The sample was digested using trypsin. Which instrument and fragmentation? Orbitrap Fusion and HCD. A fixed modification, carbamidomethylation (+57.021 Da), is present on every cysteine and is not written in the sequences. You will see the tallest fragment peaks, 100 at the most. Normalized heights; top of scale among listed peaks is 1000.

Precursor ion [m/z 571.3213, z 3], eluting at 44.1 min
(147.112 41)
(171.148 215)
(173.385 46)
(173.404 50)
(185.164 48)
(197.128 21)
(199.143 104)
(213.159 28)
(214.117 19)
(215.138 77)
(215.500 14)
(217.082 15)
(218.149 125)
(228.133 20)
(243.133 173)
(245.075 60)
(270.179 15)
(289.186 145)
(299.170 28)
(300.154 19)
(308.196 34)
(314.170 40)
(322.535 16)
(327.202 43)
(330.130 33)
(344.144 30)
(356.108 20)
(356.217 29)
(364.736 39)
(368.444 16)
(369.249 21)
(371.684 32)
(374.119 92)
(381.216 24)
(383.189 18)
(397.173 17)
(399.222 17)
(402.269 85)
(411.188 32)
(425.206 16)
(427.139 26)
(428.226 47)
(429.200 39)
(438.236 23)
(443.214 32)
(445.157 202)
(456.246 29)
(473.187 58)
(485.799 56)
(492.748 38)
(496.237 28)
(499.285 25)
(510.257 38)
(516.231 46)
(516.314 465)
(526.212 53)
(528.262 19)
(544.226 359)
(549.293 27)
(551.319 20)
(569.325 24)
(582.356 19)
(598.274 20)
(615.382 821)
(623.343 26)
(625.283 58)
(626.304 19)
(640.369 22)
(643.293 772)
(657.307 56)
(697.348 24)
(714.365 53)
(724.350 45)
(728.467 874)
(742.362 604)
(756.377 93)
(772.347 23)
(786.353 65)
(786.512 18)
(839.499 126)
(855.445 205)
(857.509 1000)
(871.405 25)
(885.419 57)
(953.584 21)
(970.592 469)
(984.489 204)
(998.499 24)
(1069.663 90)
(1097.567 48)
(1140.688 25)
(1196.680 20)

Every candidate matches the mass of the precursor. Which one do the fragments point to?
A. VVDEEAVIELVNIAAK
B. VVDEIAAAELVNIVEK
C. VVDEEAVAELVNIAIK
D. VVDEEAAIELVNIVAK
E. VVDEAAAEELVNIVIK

Answer: A
How many b and y ions does each candidate match? 22 for A, 4 for B, 10 for C, 8 for D and 4 for E.

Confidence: confident
Ion assignments:
  147.11 y1
  171.15 a2
  185.16 internal VI-CO
  199.14 b2
  213.16 internal VI
  214.12 internal VN
  215.14 internal IE-CO
  217.08 internal DE-CO
  218.15 y2
  228.13 internal NI
  243.13 internal IE
  245.08 internal DE
  289.19 y3
  299.17 internal NIA
  300.15 internal EAV
  308.20 y6++
  314.17 b3
  327.20 internal LVN
  330.13 internal EEA
  344.14 internal VDE
  356.11 internal DEE-H2O
  356.22 internal IEL
  364.74 y7++
  374.12 internal DEE
  402.27 y4
  425.21 b4-H2O
  429.20 internal EEAV
  443.21 b4
  445.16 internal DEEA
  456.25 internal ELVN
  473.19 internal VDEE
  485.80 y9++
  499.29 y5-NH3
  516.31 y5
  615.38 y6
  625.28 b6-H2O
  643.29 b6
  714.37 a7
  724.35 b7-H2O
  728.47 y7
  742.36 b7
  839.50 y8-H2O
  855.45 b8
  857.51 y8
  970.59 y9
  984.49 b9
  1069.66 y10
  1097.57 b10
  1140.69 y11